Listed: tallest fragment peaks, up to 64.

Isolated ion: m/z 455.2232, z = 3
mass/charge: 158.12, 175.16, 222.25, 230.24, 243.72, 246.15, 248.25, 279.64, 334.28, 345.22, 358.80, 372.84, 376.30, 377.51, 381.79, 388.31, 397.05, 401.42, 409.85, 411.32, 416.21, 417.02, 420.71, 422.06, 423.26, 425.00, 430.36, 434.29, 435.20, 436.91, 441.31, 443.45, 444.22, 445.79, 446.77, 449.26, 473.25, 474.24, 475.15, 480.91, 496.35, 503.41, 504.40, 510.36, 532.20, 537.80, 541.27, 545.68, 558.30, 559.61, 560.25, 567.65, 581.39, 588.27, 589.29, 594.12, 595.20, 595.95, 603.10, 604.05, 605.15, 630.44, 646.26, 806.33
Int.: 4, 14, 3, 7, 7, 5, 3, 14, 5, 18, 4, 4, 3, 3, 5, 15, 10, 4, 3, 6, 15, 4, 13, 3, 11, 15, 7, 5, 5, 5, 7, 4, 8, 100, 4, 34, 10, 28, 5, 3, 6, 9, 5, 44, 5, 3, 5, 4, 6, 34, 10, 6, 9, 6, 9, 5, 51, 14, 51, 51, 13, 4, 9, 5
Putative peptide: [TMT6plex]-GRDC[Carbamidomethyl]GDEVAR, probability 99%
Modifications: a TMT 6/10/11-plex tag on the N-terminus and carbamidomethylation on C4 | Elemental formula: C50[13C]4H91N18[15N]O20S | Theoretical neutral mass: 1362.6513 Da | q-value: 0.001 | Neutral mass: 1362.648 Da | Order not fixed by the main ion series: G1-D3
What each peak is: 445.79 b6^2, 595.20 b9^2, 510.36 b7^2, 559.61 b8^2, 449.26 precursor-H2O^3, 474.24 y4, 345.22 y3, 388.31 b5^2, 175.16 y1, 279.64 b3^2, 646.26 y6, 589.29 y5, 558.30 b3, 541.27 b3-NH3, 806.33 y7, 246.15 y2, 475.15 y4 13C, 158.12 y1-NH3

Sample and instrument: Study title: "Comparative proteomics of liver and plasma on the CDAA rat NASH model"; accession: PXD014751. Source species: Rattus norvegicus. Sample conditions: strain: Han Wistar (RjHan:WI); time: 12 weeks on diet; diet: CDAA and CSAA animals mixed in one TMT plex. Digestion: trypsin. Setup: Orbitrap Fusion Lumos, CID. MS2 resolution: low (0.5 m/z tolerance).